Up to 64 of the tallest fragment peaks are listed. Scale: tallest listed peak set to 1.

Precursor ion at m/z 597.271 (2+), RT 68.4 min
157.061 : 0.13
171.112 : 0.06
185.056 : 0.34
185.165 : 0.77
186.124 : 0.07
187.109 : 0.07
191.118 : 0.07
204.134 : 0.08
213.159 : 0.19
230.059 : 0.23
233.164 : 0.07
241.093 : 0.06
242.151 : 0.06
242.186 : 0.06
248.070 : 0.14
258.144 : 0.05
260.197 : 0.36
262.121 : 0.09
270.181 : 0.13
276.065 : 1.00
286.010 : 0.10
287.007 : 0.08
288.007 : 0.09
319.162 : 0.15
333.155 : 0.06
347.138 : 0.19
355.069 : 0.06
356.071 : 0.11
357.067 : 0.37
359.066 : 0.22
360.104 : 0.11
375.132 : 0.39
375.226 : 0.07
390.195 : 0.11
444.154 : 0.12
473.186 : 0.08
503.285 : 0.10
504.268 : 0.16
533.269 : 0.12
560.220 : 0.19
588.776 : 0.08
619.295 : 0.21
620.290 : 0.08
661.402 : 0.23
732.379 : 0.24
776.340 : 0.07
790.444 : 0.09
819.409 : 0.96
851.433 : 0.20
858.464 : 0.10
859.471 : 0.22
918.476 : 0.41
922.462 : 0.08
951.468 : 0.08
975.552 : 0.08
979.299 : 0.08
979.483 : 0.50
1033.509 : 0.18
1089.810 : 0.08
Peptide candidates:
#1 C(cam)DVSLDEDIK	99%
Chemical formula: C48H80N12O21S
Backbone bonds with an ion: 8 of 9
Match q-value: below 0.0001
Protein: Enoyl-[acyl-carrier-protein] reductase [NADH] FabI (fabI, O67505)
Location: 63-72
Organism: Aquifex aeolicus
Residues whose order the peaks leave open: I9-K10
Annotation: 260.20: y2; 375.23: y3; 504.27: y4; 619.30: y5; 732.38: y6; 819.41: y7; 918.48: y8; 1033.51: y9; 276.07: b2; 375.13: b3; 242.19: y2-H2O; 444.15: b4-H2O; 248.07: a2; 347.14: a3; 187.11: int(VS); 360.10: int(DED); 473.19: int(LDED)

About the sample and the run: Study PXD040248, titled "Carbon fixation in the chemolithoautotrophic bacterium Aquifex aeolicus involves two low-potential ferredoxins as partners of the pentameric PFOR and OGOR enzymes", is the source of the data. The analysed material came from Aquifex aeolicus. Sample conditions: strain: VF5; material: cells; medium: SME mineral medium with H2/CO2 and thiosulfate; time: late exponential phase; extract: soluble fraction. Proteins were cut into peptides with trypsin. These are HCD spectra acquired on Q Exactive.